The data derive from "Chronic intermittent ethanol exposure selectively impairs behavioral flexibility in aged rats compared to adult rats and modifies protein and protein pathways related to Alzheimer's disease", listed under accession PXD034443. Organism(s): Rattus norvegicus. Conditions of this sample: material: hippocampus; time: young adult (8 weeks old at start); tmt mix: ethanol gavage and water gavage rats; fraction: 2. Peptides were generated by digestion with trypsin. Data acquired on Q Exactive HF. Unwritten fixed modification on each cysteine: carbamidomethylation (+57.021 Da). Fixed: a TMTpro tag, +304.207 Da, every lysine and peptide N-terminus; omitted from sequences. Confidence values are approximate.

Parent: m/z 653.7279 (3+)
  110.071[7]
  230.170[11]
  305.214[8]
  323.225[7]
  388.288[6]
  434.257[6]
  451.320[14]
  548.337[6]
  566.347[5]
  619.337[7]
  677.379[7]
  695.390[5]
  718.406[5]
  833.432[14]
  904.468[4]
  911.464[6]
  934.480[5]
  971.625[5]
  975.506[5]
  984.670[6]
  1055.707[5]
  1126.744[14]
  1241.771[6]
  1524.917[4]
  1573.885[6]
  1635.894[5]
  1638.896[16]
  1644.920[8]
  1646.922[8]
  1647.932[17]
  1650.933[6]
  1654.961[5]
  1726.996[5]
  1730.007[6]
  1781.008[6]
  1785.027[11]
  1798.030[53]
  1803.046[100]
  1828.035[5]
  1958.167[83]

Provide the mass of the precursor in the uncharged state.
Applying (m/z − 1.00728) × 3 yields 1958.162 Da.

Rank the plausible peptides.
- EANVDAATKK	high

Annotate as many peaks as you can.
305.214 is cleaved tag | 434.257 is b1+ | 451.320 is y1+ | 619.337 is b3+ | 718.406 is b4+ | 833.432 is b5+ | 904.468 is b6+ | 975.506 is b7+ | 984.670 is y3+ | 1055.707 is y4+ | 1126.744 is y5+ | 1241.771 is y6+

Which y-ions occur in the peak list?
y1, y3, y4, y5 and y6.

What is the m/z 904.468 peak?
For m/z 904.468, the assignment is b6+: the first 6 residues (EANVDA), charge 1+.

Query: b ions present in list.
b1, b3, b4, b5, b6 and b7.

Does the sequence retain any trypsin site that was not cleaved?
Missed cleavage count: 1; located after K9.